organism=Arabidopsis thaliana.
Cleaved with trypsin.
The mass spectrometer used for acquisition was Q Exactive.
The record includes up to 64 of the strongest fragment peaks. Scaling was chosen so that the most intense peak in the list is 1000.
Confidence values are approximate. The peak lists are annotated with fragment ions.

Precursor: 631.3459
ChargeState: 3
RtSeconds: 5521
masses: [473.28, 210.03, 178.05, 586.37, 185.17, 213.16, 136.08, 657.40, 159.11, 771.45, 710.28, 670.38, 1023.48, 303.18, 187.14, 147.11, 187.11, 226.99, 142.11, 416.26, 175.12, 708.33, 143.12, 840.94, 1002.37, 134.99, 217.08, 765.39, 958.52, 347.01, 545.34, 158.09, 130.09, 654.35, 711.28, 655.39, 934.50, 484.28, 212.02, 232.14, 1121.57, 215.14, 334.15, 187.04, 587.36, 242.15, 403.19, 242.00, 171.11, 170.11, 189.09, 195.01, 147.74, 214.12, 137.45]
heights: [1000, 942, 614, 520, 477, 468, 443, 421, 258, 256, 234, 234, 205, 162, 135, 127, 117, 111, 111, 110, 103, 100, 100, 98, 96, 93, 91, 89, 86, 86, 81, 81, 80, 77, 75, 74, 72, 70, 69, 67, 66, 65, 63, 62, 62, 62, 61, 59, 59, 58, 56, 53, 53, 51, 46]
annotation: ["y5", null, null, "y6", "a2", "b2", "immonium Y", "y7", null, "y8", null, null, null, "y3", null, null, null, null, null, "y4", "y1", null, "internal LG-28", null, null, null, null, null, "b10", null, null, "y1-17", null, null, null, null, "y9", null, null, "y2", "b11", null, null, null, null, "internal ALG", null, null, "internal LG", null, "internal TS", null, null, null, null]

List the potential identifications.
VLVDKTSGASYNALGLAGR, probability 99%

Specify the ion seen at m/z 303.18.
For m/z 303.18, the assignment is y3: the last 3 residues (AGR), charge 1+.